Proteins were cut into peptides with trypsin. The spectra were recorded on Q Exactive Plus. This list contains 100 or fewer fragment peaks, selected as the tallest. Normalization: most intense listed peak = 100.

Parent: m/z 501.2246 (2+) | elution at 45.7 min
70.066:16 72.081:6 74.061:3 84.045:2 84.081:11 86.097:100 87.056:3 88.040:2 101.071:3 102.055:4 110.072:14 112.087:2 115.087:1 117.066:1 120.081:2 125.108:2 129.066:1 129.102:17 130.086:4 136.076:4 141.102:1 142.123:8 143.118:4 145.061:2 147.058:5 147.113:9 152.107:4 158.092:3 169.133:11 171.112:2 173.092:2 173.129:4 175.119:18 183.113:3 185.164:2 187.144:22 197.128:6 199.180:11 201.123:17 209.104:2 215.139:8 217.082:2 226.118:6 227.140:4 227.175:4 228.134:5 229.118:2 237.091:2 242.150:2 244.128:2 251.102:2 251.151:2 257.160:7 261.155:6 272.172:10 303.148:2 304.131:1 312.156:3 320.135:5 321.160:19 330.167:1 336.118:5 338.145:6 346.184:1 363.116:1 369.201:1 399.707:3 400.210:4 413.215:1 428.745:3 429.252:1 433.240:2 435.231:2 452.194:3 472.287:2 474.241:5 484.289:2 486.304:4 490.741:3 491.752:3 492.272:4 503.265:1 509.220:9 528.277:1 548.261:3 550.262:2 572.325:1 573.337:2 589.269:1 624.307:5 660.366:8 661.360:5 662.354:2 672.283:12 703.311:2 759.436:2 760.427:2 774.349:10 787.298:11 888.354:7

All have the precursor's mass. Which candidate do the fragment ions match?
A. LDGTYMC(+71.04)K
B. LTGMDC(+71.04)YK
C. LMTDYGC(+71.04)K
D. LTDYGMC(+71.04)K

Answer: D, LTDYGMC(+71.04)K.

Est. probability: 0.90
Peak labels: 147.113 [y1], 321.160 [y2], 452.194 [y3], 509.220 [y4], 672.283 [y5], 787.298 [y6], 888.354 [y7], 215.139 [b2], 330.167 [b3], 129.102 [y1-H2O], 130.086 [y1-NH3], 303.148 [y2-H2O], 304.131 [y2-NH3], 197.128 [b2-H2O], 312.156 [b3-H2O], 187.144 [a2], 336.118 [int DYG], 363.116 [int GMC(+71.04)], 74.061 [T immonium], 84.081 [K-NH3 immonium], 86.097 [L/I immonium], 88.040 [D immonium], 136.076 [Y immonium]